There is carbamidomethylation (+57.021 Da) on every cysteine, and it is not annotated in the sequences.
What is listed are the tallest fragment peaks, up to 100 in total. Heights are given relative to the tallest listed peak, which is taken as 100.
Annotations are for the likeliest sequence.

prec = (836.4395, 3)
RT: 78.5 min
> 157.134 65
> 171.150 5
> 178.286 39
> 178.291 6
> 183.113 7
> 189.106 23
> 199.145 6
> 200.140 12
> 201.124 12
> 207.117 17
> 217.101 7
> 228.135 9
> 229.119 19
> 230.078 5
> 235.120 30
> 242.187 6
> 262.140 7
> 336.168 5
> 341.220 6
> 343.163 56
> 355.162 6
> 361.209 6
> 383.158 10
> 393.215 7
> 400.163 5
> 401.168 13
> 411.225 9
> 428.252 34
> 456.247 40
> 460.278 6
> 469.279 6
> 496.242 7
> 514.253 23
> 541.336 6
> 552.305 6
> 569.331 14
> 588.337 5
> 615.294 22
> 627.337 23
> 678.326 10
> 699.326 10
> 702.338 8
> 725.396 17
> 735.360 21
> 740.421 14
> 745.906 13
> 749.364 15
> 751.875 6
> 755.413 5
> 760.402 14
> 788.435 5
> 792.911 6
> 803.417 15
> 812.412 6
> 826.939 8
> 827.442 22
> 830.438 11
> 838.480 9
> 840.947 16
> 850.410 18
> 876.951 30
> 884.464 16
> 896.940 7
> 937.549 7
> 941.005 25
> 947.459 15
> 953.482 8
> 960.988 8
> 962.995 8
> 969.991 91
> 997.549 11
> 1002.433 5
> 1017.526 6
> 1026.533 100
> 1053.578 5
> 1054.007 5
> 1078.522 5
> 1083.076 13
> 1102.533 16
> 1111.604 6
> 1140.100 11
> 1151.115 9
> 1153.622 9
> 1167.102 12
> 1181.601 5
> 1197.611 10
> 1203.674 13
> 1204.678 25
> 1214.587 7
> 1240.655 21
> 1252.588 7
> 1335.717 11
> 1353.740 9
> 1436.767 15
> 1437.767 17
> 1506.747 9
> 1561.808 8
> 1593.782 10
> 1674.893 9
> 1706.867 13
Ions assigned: {"y17(2+)": 1026.533, "y16(2+)": 969.991, "b3": 343.163, "b4": 456.247, "a4": 428.252, "y15(2+)": 876.951, "y11": 1240.655, "b2": 229.119, "y6": 725.396, "b7-H2O": 884.464, "y14(2+)": 803.417, "b5": 569.331, "y19(3+)": 760.402, "y13(2+)": 745.906, "y18(2+)": 1083.076, "NI-CO internal": 200.140, "a2": 201.124, "y19(2+)": 1140.100, "p-H2O(3+)": 830.438, "y20(2+)": 1197.611, "y10": 1153.622, "NI internal": 228.135, "y12": 1353.740, "y7": 838.480, "y16-H2O(2+)": 960.988, "y2": 262.140, "y8": 937.549, "a5": 541.336, "y3": 361.209, "y17-H2O(2+)": 1017.526, "VV internal": 199.145, "b5-NH3": 552.305, "NII internal": 341.220, "y4": 460.278, "y8(2+)": 469.279, "b6": 755.413, "VV-CO internal": 171.150, "y5": 588.337, "DN internal": 230.078, "FDH internal": 400.163}
Suggested sequence: LDNIIWFDHLSTDVIHQVVDK
Chance of being right: 99%
Not ruled out: none
Precursor mass error: +4.4 ppm; Explained intensity: 47%; Cleavages seen: 18 of 20; Protein match: ATP-dependent Clp protease ATP-binding subunit ClpA (clpA, P0ABI1); Measured neutral mass: 2506.297 Da; Order not fixed by the main ion series: T12-D13, D20-K21

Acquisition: Source organism: Escherichia coli. Sample conditions: fraction: peptide SEC fraction 7. The peptides come from proteins digested with trypsin. Peptides were fragmented with HCD and the spectra were recorded on Orbitrap Fusion Lumos.